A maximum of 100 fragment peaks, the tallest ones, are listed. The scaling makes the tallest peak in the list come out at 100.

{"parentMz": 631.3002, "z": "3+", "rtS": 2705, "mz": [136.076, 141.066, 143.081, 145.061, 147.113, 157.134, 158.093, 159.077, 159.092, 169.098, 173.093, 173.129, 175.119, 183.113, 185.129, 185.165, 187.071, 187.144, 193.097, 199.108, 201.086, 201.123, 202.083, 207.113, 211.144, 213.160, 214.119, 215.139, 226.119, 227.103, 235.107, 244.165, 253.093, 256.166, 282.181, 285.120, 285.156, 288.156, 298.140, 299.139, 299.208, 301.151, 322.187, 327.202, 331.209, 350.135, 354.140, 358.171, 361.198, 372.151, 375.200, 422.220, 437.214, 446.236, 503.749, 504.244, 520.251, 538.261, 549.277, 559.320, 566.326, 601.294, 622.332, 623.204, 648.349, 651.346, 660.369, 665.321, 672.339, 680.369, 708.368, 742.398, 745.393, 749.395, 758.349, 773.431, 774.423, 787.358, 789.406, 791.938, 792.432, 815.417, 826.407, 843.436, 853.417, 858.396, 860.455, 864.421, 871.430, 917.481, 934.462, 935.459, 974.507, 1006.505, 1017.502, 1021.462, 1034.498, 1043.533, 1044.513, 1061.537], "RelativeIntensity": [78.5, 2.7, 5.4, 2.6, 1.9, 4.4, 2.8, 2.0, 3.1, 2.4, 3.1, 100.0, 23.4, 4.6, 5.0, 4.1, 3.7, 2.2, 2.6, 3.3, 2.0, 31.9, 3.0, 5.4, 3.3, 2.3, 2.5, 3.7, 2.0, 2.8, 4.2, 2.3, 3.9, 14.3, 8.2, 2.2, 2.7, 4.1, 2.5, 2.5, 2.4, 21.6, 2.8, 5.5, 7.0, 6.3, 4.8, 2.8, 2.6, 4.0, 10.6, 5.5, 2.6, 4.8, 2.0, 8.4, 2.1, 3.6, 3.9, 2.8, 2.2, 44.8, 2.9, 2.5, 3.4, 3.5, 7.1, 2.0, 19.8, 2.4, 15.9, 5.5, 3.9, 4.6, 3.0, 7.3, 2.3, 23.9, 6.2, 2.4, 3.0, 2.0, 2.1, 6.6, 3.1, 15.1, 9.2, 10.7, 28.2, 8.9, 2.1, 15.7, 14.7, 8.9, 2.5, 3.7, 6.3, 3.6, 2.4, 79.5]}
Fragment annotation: 136.08 is imm. Y | 157.13 is a2 | 158.09 is y1-NH3 | 175.12 is y1 | 185.13 is b2 | 298.14 is APE internal | 301.15 is y5(2+) | 322.19 is b3 | 350.14 is YAD internal | 354.14 is HDT internal | 358.17 is y3-NH3 | 375.20 is y3 | 437.21 is b4 | 504.24 is y4 | 520.25 is b5-H2O | 538.26 is b5 | 601.29 is y5 | 651.35 is b6 | 680.37 is a7 | 708.37 is b7 | 787.36 is y7 | 843.44 is a8 | 853.42 is b8-H2O | 858.40 is y8 | 871.43 is b8 | 1006.51 is a9 | 1021.46 is y9 | 1034.50 is b9
Candidates, best first:
1) ALHDTLGYYADAPEAER, very high, 99%
PTMs: none
Elemental formula: C83H122N22O29
Mass error: +2.1 ppm
Bonds covered: 13 of 16
Taxon: Myxococcus xanthus
Stretches of unproven order: A1-L2, D11-A12, A15-E16

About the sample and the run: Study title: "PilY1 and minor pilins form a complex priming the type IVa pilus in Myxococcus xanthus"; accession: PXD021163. The sample was sourced from Myxococcus xanthus DK 1622. Sample conditions: strain: DK1622 derivative. Digestion was done with trypsin. Instrument used: Q Exactive.